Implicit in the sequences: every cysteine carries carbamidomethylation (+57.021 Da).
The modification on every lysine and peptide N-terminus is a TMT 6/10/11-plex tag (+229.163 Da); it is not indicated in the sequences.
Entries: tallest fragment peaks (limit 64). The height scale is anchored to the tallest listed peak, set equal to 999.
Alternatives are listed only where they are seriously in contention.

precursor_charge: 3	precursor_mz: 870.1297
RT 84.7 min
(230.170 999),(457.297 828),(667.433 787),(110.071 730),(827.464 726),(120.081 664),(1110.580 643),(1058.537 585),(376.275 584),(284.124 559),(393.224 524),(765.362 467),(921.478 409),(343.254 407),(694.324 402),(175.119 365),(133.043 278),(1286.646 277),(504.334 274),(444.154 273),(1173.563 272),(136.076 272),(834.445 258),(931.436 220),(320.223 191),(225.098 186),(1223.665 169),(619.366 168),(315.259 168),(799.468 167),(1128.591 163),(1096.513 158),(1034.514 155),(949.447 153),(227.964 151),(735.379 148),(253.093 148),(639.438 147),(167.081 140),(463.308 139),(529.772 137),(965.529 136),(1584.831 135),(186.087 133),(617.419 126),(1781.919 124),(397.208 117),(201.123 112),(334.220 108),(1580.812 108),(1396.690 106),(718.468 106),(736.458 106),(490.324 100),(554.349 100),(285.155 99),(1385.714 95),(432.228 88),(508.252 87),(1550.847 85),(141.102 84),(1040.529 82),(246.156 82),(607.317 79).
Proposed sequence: INPICPADLVIDHSVQVDFAR
Probability correct: 0.99
Alternatives: none found
Monoisotopic mass: 2607.3682 Da
Error: -0.4 ppm
Bonds covered: 18 of 20
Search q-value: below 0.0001
Stretches of unproven order: P6-D8
Annotation: intact tag = 230.170; b2 = 457.297; b4 = 667.433; immonium H = 110.071; b5 = 827.464; immonium F = 120.081; b8 = 1110.580; y9 = 1058.537; int(PAD) = 284.124; y3 = 393.224; y8 = 921.478; b1 = 343.254; y1 = 175.119; immonium C(cam) = 133.043; y11 = 1286.646; int(CPAD) = 444.154; y10 = 1173.563; y7 = 834.445; int(HS) = 225.098; b9 = 1223.665; a1 = 315.259; a5 = 799.468; y6 = 735.379; int(DH) = 253.093; a4 = 639.438; y9 2+ = 529.772; y16 = 1781.919; int(PADL) = 397.208; b3 = 554.349; y12 = 1385.714; y4 = 508.252; b12 = 1550.847; y9-H2O = 1040.529; y2 = 246.156; y5 = 607.317

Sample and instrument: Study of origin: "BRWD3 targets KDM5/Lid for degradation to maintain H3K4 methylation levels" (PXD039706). The sample analysed here came from Drosophila melanogaster. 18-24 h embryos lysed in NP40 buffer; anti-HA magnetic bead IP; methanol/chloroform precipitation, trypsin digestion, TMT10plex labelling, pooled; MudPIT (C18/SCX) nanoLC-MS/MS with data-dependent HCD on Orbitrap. The sample: material: embryos; time: 18-24 h after egg laying; extract: anti-HA immunoprecipitation; mixed conditions: BRWD3-HA IP and Oregon-R control IP, 3 replicates each. Digested with trypsin. Note that the data were acquired on Orbitrap Fusion with HCD fragmentation.